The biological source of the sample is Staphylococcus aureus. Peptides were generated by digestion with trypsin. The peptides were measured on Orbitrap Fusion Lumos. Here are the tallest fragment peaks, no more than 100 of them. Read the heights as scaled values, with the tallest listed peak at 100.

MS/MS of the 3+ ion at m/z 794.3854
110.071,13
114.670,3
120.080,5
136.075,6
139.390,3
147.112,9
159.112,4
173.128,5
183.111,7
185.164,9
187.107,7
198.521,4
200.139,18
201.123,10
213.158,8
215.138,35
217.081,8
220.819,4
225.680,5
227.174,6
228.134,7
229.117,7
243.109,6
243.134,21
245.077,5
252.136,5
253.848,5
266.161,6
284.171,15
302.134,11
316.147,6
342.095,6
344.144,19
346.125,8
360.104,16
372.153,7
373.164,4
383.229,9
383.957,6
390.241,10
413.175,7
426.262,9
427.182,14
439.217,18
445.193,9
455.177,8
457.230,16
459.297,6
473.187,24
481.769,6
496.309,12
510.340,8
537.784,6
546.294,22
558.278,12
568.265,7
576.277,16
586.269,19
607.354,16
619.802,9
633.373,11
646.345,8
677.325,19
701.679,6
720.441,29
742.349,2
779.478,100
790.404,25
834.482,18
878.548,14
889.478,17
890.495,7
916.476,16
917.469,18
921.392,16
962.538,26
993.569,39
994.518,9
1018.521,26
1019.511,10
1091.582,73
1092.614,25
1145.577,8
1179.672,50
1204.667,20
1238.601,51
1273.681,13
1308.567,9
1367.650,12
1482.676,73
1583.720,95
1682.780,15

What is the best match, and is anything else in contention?
1. IEDDILVTN(+0.98)EGYEVLTHYEK: high

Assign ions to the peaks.
110.071 H immonium
136.075 Y immonium
147.112 y1
215.138 a2
243.134 b2
316.147 internal VTN(+0.98)
342.095 internal EDD-H2O
344.144 internal DDI
346.125 internal TN(+0.98)E
360.104 internal EDD
439.217 y3
445.193 a4
455.177 b4-H2O
457.230 internal DDIL
473.187 b4
558.278 a5
568.265 b5-H2O
576.277 y4
586.269 b5
619.802 y10^2
677.325 y5
790.404 y6
889.478 y7
1018.521 y8
1238.601 y10
1367.650 y11
1482.676 y12
1583.720 y13
1682.780 y14